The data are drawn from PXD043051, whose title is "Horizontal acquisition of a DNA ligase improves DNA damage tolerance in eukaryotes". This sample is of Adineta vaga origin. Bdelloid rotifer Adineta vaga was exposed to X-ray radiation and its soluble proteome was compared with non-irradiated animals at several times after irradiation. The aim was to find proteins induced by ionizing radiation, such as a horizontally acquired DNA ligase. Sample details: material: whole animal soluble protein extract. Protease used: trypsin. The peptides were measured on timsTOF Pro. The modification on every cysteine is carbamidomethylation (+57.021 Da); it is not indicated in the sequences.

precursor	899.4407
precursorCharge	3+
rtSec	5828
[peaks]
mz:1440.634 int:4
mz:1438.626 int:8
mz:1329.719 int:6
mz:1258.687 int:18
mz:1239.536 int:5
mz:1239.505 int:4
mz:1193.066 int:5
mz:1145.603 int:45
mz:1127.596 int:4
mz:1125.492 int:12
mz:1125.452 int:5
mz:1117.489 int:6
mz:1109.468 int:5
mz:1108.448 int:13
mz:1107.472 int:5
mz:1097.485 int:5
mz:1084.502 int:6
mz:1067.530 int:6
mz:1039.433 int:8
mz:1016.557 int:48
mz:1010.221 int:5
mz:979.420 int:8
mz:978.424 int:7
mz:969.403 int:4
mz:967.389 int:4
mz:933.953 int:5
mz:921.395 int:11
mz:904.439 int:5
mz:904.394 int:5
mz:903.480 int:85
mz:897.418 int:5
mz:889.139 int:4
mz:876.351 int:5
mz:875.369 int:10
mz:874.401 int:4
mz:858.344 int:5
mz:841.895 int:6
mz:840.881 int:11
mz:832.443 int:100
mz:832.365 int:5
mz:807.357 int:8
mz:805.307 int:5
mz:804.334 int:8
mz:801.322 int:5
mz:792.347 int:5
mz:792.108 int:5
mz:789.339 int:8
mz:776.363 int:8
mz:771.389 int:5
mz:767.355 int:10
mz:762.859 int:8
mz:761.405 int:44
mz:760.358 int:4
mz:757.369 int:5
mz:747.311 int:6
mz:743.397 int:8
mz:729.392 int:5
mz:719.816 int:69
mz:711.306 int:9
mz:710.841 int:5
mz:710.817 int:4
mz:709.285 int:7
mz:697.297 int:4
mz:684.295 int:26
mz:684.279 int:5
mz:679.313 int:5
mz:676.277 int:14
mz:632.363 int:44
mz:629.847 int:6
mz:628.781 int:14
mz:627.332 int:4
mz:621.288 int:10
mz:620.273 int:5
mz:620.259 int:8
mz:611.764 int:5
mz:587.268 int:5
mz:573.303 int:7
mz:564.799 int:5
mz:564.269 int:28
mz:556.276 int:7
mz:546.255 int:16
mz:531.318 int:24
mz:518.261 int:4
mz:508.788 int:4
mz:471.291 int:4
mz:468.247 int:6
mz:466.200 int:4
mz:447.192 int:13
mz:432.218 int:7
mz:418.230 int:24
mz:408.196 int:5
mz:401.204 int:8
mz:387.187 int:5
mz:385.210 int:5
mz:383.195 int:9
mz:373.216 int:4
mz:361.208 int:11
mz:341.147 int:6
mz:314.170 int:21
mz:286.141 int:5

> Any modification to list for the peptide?
None to report.

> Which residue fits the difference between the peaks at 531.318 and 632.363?
The separation is 101.045, consistent with threonine (T) at residue mass 101.048.

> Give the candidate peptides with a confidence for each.
VDVSYGGENGFNQAIELAAETLGDVK
Confidence: 99%

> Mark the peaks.
361.208: y3 +DVK; 418.230: y4 +G; 531.318: y5 +L; 632.363: y6 +T; 761.405: y7 +E; 832.443: y8 +A; 903.480: y9 +A; 1016.557: y10 +L; 508.788: y10^2+; 1145.603: y11 +E; 573.303: y11^2+; 1258.687: y12 +I; 629.847: y12^2+; 1329.719: y13 +A; 729.392: y14^2+ +Q; 314.170: b3 +VDV; 401.204: b4 +S; 564.269: b5 +Y; 621.288: b6 +G; 807.357: b8 +GE; 921.395: b9 +N; 978.424: b10 +G; 1125.492: b11 +F; 1239.536: b12 +N; 1438.626: b14 +QA; 743.397: y7-H2O; 1127.596: y11-H2O; 564.799: y11-NH3^2+; 383.195: b4-H2O; 546.255: b5-H2O; 789.339: b8-H2O; 1107.472: b11-H2O; 1108.448: b11-NH3; 1097.485: a11; 286.141: int(LGD); 385.210: int(ELAA); 387.187: int(TLGD); 979.420: b10 M+1

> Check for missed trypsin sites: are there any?
Missed cleavages: none.

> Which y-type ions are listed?
y3, y4, y5, y6, y7, y8, y9, y10, y11, y12, y13 and y14.

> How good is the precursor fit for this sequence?
theoretical_mz=899.4398; error=+1.0 ppm.